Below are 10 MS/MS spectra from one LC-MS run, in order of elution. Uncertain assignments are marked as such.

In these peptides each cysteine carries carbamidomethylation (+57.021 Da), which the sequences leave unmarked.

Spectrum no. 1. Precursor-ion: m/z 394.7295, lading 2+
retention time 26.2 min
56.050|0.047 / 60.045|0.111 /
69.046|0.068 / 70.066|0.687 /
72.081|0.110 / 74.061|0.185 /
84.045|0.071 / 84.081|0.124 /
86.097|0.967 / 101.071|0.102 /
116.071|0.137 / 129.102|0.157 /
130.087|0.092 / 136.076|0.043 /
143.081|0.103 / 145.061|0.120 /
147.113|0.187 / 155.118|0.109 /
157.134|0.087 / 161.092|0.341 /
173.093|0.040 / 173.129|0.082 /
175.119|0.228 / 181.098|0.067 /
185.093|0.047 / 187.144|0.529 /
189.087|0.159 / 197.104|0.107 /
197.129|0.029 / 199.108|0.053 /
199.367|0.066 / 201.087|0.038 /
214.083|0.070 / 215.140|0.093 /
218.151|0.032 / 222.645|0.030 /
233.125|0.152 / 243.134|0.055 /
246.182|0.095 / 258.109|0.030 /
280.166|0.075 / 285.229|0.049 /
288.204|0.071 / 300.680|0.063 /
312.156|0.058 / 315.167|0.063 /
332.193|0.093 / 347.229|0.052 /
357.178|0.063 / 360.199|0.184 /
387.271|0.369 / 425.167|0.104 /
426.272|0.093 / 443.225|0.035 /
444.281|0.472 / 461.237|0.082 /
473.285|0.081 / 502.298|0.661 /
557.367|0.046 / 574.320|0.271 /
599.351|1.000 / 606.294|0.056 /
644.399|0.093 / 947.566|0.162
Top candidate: GSSLPTVK
Probability: 95%
Other possibilities: none found
Mods: none | Elemental formula: C34H61N9O12 | Precursor error: +0.6 ppm | Protein: DNA topoisomerase 1 (topA, A0AAE6ISX4) | Location: 439-446
Peak identities:
60.05,imm. S
70.07,imm. P
72.08,imm. V
74.06,imm. T
84.08,imm. K-NH3
86.10,imm. L/I
129.10,y1-H2O
130.09,y1-NH3
145.06,b2
147.11,y1
214.08,b3-H2O
222.65,y4++
246.18,y2
347.23,y3
426.27,y4-H2O
444.28,y4
557.37,y5
644.40,y6

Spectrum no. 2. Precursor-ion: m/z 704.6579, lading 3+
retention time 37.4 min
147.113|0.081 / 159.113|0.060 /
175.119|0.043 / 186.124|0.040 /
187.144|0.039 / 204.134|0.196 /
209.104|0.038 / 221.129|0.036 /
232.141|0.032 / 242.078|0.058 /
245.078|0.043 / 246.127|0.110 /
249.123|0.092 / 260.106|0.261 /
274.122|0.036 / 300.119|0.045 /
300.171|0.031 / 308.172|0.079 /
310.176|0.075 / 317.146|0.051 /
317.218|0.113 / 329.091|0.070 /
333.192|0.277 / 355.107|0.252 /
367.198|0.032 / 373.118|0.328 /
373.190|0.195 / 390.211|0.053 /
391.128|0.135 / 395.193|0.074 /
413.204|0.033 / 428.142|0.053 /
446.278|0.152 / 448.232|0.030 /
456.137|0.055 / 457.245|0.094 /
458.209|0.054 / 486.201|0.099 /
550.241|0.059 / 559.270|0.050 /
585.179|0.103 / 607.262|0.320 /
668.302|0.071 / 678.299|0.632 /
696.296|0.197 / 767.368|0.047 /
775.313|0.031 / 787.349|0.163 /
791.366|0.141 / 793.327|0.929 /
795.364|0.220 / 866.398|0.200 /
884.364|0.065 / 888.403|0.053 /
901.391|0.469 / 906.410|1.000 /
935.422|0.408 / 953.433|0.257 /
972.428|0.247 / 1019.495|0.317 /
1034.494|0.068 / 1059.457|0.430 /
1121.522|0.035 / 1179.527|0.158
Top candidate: none found
Several fragments fit a peptide of similar m/z: ETCILDAGCGTGR/2 at m/z 705.31, with y1 175.12, y2 232.14, y4 390.21, b3 391.13, y5 550.24, y6 607.26, y7 678.30, y8 793.33, y9 906.41, y10 1019.50, y11 1179.53

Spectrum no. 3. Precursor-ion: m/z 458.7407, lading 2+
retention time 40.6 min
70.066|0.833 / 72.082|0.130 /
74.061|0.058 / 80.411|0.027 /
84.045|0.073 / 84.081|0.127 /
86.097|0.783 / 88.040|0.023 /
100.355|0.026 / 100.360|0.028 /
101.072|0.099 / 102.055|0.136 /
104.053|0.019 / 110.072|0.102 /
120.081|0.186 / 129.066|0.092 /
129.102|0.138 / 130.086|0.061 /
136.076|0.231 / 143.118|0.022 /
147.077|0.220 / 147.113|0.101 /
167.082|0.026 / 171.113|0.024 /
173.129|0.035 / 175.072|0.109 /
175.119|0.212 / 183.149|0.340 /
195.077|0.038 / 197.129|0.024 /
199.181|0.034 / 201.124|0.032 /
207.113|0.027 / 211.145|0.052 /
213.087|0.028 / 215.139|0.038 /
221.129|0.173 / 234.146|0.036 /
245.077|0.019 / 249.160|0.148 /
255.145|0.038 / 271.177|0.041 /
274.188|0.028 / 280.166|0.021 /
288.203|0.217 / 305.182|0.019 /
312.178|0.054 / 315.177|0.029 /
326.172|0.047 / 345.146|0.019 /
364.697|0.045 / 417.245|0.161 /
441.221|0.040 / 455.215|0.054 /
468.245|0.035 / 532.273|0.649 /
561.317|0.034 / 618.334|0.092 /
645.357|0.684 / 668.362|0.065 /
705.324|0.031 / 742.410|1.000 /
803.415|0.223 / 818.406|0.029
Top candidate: SSPLDEIR
Probability: 95%
Other possibilities: none found
Mods: none | Elemental formula: C38H65N11O15 | Precursor error: +0.7 ppm
Peak identities:
70.07,imm. P
84.05,imm. E-H2O
86.10,imm. L/I
88.04,imm. D
102.06,imm. E
147.08,a2
175.07,b2
175.12,y1
183.15,internal-PL-CO
211.15,internal-PL
245.08,internal-DE
271.18,y2-NH3
288.20,y2
326.17,internal-PLD
417.25,y3
455.22,internal-PLDE
532.27,y4
645.36,y5
742.41,y6

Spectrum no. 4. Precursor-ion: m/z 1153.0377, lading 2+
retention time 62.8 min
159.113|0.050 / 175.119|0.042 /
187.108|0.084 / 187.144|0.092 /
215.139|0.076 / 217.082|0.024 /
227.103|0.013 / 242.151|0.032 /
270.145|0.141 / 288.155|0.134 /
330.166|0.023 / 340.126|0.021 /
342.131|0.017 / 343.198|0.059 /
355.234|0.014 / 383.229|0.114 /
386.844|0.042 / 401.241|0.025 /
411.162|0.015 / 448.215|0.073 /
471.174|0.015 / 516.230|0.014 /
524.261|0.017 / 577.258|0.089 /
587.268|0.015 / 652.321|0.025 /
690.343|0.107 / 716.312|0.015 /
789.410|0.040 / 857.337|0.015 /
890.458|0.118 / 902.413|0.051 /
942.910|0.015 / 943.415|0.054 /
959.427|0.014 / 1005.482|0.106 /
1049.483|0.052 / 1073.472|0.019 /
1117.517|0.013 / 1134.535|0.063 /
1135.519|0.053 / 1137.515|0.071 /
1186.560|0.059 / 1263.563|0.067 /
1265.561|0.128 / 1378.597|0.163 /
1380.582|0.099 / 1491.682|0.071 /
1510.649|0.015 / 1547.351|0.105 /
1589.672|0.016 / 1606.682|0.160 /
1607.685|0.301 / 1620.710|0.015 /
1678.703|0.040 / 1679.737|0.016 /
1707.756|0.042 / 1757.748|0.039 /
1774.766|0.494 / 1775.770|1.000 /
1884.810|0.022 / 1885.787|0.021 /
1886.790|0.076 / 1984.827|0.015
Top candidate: not identified
Several fragments fit a peptide of similar m/z: ADTDLAEKDNIATIDYSELDEEDTVIEGSER/3 at m/z 1152.86, with y1 175.12, y4 448.22, b5 516.23, y5 577.26, b6 587.27, y6 690.34, b7 716.31, y7 789.41, y8 890.46, b9 959.43, y9 1005.48, b10 1073.47, y10 1134.54, b11 1186.56, y11 1263.56, y12 1378.60, y13 1491.68, y15 1707.76

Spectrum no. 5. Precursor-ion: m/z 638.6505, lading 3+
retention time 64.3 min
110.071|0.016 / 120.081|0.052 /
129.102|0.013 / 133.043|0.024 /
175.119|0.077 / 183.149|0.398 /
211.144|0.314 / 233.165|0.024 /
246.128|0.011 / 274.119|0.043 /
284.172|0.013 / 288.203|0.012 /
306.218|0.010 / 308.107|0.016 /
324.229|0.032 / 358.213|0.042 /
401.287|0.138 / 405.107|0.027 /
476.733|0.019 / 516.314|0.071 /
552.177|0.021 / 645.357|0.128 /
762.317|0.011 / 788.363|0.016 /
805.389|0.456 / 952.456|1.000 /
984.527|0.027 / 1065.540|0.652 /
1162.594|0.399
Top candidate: DWQNLCLSCLQVLHK
Probability: 60%
Other possibilities: none found
Peak identities:
110.07,imm. H
129.10,y1-H2O
133.04,imm. C(cam)
274.12,a2
284.17,y2
984.53,y8
Further peaks fit a co-eluting peptide: LPLFCEDLIR/2 at m/z 638.34, with y1 175.12, b2 211.14, y2 288.20, b3 324.23, y3 401.29, y4 516.31, y5 645.36, y6 805.39, y7 952.46, y8 1065.54, y9 1162.59

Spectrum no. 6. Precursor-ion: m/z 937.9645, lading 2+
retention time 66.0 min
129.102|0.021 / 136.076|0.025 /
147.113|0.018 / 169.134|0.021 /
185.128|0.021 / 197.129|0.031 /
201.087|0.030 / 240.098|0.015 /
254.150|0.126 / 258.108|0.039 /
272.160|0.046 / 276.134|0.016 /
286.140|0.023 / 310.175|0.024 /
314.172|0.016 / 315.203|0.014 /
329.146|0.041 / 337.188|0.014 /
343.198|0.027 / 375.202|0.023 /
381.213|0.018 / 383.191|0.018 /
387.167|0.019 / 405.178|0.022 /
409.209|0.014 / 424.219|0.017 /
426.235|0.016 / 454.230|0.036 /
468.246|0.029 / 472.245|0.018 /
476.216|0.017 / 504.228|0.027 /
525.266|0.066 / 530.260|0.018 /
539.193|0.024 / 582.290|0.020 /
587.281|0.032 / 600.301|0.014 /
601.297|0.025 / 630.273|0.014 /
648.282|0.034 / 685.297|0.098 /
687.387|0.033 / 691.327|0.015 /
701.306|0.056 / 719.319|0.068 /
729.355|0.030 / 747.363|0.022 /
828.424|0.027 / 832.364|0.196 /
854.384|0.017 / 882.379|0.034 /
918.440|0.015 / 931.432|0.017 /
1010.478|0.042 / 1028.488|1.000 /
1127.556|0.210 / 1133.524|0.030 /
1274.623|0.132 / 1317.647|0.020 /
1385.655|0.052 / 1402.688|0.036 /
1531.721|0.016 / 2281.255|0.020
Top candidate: no confident match
Several fragments fit a peptide of similar m/z: IDGLYESDSVAALQTSNESLMYYNK/3 at m/z 937.78, with y1 147.11, b3 286.14, y3 424.22, y4 587.28, b6 691.33, y7 918.44

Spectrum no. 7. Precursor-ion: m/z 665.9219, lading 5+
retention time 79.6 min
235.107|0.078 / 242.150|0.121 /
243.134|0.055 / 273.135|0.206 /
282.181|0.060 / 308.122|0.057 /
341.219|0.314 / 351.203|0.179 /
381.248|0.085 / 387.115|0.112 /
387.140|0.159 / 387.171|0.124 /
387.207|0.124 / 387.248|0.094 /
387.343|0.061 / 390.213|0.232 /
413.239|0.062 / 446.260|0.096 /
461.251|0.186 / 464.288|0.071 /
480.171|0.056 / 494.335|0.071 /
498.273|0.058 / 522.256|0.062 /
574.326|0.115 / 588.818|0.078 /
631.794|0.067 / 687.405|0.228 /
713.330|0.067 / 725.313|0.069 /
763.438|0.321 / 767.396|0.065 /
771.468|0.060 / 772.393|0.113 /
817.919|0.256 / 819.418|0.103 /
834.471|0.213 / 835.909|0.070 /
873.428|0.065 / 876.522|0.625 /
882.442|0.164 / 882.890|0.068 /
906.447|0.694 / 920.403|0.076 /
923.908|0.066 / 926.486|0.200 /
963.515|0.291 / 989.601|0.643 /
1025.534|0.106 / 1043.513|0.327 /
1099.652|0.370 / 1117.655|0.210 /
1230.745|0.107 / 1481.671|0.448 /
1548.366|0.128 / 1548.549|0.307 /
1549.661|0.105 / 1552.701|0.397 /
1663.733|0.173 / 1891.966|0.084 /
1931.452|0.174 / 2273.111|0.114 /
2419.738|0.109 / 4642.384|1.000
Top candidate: not identified

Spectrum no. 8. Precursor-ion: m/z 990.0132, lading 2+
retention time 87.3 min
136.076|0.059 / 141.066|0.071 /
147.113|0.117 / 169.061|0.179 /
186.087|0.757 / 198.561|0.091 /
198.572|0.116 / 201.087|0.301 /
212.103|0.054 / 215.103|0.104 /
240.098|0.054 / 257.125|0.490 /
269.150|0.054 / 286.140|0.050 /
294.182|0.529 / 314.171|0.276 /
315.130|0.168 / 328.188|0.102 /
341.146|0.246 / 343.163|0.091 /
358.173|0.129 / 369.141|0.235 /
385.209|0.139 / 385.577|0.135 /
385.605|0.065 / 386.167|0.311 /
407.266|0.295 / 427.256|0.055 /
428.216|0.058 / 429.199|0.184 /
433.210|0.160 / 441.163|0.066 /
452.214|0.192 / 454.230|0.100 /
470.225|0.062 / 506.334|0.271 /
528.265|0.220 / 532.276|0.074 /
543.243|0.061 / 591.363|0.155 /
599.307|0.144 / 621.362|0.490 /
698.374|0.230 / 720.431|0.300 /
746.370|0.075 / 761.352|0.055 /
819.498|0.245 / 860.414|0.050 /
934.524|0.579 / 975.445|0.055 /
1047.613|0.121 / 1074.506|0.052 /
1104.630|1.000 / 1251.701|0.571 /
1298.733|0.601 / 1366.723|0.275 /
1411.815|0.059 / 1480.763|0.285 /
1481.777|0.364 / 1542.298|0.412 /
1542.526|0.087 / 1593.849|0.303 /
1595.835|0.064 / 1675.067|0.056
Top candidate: no reliable match

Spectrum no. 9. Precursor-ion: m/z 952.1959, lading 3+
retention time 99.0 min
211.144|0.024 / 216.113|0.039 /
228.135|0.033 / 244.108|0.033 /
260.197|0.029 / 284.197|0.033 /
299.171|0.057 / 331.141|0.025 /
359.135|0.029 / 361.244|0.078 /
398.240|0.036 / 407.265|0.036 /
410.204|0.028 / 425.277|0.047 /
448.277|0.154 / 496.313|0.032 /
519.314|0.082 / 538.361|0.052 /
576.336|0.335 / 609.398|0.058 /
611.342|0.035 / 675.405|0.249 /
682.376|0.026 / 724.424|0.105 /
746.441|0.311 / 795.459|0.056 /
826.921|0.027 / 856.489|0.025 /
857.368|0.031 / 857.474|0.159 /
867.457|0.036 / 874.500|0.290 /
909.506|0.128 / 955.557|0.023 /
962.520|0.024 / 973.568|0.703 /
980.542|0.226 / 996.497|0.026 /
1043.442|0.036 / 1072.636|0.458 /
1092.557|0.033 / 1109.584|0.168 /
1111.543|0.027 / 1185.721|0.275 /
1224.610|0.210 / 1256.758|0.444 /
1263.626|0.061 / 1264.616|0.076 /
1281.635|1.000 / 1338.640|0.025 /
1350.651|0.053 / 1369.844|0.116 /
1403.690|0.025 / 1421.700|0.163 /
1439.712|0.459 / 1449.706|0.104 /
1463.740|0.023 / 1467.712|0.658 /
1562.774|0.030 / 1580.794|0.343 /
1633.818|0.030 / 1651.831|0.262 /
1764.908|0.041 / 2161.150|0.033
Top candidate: unknown

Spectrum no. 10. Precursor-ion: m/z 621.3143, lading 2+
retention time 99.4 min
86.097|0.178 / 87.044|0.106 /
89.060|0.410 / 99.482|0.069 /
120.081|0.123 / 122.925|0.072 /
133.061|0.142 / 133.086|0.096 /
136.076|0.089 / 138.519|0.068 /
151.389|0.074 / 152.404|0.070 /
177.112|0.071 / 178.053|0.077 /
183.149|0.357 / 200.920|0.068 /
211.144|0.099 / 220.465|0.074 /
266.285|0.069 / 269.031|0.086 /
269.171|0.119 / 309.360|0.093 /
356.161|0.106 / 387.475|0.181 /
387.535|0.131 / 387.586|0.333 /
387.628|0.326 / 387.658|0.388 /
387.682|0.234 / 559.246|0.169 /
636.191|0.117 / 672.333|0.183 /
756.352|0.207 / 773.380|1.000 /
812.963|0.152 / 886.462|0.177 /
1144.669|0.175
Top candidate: no confident match

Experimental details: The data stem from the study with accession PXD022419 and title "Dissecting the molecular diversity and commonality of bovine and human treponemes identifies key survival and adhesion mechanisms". Sample conditions: organism: Treponema phagedenis; material: cell pellet. Proteins were digested with trypsin. Mass spectrometer used: Q Exactive.